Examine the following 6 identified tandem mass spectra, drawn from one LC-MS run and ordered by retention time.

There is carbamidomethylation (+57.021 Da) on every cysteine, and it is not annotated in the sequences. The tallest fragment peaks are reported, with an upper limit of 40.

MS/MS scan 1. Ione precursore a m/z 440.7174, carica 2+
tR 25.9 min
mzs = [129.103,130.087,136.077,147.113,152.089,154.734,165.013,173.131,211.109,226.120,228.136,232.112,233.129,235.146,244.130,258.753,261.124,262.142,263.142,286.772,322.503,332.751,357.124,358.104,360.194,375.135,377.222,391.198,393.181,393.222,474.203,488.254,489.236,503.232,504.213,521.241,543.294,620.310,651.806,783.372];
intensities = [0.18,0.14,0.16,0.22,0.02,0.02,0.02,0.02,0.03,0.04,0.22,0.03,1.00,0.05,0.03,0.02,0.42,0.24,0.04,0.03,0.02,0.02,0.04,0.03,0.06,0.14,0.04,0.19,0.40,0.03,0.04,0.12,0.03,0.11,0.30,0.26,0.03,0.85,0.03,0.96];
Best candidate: PYVQMDK - 99%
Bonds covered: 6 of 6
Order not shown by the fragments: none
Peak annotations: y1 147.113, y2 262.142, y3 393.181, y4 521.241, y5 620.310, y6 783.372, b2 261.124, b3 360.194, b4 488.254, y1-H2O 129.103, y1-NH3 130.087, y2-H2O 244.130, y4-H2O 503.232, y4-NH3 504.213, a2 233.129, int. VQ 228.136, int. YV-CO 235.146, int. YV 263.142, int. QMD 375.135, int. YVQ 391.198, int. VQMD 474.203, Imm-Y 136.077

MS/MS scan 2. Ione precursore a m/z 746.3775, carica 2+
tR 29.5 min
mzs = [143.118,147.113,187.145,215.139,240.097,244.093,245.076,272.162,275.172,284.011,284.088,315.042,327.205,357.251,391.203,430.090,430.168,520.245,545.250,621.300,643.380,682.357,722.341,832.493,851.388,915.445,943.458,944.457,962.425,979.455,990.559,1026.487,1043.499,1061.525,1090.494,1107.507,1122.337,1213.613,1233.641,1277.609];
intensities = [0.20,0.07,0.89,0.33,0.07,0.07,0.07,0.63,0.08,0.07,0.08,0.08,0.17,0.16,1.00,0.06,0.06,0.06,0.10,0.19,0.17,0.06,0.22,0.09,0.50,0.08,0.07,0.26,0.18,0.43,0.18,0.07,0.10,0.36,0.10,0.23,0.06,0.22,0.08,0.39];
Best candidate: TLGLQQETTEPM[Oxidation]K - 99%
Bonds covered: 10 of 12
Order not shown by the fragments: T1-L2, P11-M12
Peak annotations: y1 147.113, y3 391.203, y4 520.245, y5 621.300, y6 722.341, y7 851.388, y8 979.455, y9 1107.507, y11 1277.609, b2 215.139, b3 272.162, y3-CH4SO 327.205, y8-CH4SO 915.445, y8-NH3 962.425, y9-CH4SO 1043.499, y9-H2O++ 545.250, y11-CH4SO 1213.613, a2 187.145

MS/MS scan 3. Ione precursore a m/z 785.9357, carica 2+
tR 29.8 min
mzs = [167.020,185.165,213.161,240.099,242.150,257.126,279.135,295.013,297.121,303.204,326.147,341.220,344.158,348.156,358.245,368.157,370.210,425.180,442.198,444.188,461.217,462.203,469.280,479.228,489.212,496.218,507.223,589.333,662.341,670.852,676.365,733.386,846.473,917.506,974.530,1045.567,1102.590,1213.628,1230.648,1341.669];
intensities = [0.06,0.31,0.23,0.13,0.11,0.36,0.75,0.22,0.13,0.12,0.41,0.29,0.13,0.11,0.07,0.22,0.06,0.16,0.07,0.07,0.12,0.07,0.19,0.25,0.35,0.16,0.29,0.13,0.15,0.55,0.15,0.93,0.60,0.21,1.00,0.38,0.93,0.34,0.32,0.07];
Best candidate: VLQQGAGALGSSAQGVK - 99%
Bonds covered: 11 of 16
Protein match: Palmitoyltransferase ZDHHC11 (ZDHHC11, Q9H8X9)
Order not shown by the fragments: V1-L2, S12-Q14, G15-K17
Peak annotations: y3 303.204, y6 589.333, y7 676.365, y8 733.386, y9 846.473, y10 917.506, y11 974.530, y12 1045.567, y13 1102.590, y14 1230.648, b2 213.161, b3 341.220, b4 469.280, y14-NH3 1213.628, y15-NH3 1341.669, y15-H2O++ 670.852, a2 185.165, int. LQ 242.150, int. QQ 257.126, int. SAQG 344.158, int. LQQ 370.210

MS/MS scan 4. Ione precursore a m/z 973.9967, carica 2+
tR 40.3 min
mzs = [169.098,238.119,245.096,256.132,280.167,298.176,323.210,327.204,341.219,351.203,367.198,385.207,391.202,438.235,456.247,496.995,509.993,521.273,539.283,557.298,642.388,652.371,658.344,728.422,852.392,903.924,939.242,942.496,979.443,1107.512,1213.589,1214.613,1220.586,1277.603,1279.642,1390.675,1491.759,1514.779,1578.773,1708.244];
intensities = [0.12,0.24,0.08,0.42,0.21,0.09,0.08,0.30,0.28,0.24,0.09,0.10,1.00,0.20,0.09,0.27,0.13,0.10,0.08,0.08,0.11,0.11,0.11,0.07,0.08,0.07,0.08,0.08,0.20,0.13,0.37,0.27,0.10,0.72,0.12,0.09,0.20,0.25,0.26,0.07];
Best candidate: APSISTLGLQQETTEPM[Oxidation]K - 99%
Bonds covered: 10 of 17
Protein match: Palmitoyltransferase ZDHHC11 (ZDHHC11, Q9H8X9)
Order not shown by the fragments: A1-P2, Q11-E15, P16-K18
Peak annotations: y3 391.202, y8 979.443, y9 1107.512, y10 1220.586, y11 1277.603, y12 1390.675, y13 1491.759, y14 1578.773, b2 169.098, b3 256.132, b5 456.247, b6 557.298, y3-CH4SO 327.204, y6-CH4SO 658.344, y14-CH4SO 1514.779, b3-H2O 238.119, b4-H2O 351.203, b5-H2O 438.235, b6-H2O 539.283, b7-H2O 652.371, int. PM[Oxidation] 245.096, int. PSI-H2O 280.167, int. PSI 298.176, int. PSIS 385.207

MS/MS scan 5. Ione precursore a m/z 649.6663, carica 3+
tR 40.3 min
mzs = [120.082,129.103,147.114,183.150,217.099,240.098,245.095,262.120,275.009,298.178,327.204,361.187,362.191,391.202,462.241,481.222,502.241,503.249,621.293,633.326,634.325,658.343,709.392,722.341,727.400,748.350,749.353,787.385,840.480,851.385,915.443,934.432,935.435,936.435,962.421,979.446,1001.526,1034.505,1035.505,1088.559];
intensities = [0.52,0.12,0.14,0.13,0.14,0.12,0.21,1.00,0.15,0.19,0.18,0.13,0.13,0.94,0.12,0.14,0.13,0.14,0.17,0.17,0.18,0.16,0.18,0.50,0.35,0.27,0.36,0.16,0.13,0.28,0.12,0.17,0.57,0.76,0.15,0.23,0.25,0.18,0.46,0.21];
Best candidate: APSISTLGLQQETTEPM[Oxidation]K - 90%
Bonds covered: 8 of 17
Protein match: Palmitoyltransferase ZDHHC11 (ZDHHC11, Q9H8X9)
Order not shown by the fragments: A1-G8, T14-E15, P16-M17
Peak annotations: y1 147.114, y3 391.202, y5 621.293, y6 722.341, y7 851.385, y8 979.446, b8 727.400, b9 840.480, y1-H2O 129.103, y3-CH4SO 327.204, y6-CH4SO 658.343, y7-CH4SO 787.385, y8-CH4SO 915.443, y8-NH3 962.421, y8-H2O++ 481.222, b8-H2O 709.392, int. PSI 298.178

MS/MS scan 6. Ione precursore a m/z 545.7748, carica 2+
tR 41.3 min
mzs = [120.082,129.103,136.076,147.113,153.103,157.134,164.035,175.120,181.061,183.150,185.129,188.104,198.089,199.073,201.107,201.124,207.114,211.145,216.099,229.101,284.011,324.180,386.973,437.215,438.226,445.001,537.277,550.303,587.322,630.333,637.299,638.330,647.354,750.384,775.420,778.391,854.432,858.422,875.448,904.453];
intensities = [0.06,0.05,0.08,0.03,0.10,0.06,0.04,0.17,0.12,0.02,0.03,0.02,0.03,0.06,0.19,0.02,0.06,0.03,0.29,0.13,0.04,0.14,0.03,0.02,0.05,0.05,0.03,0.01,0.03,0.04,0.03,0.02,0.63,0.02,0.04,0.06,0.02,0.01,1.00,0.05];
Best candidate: SQPMPLFDR - 99%
Bonds covered: 6 of 8
Order not shown by the fragments: S1-Q2, F7-D8
Peak annotations: y1 175.120, y3 437.215, y4 550.303, y5 647.354, y5++ 324.180, y6 778.391, y7 875.448, y7++ 438.226, b2 216.099, y5-NH3 630.333, y7-NH3 858.422, b2-H2O 198.089, b2-NH3 199.073, b6-NH3 637.299, a2 188.104, int. PL-CO 183.150, int. PM-CO 201.107, int. PL 211.145, int. PM 229.101, Imm-F 120.082

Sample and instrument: Biological source: Homo sapiens. Fragmentation type: HCD.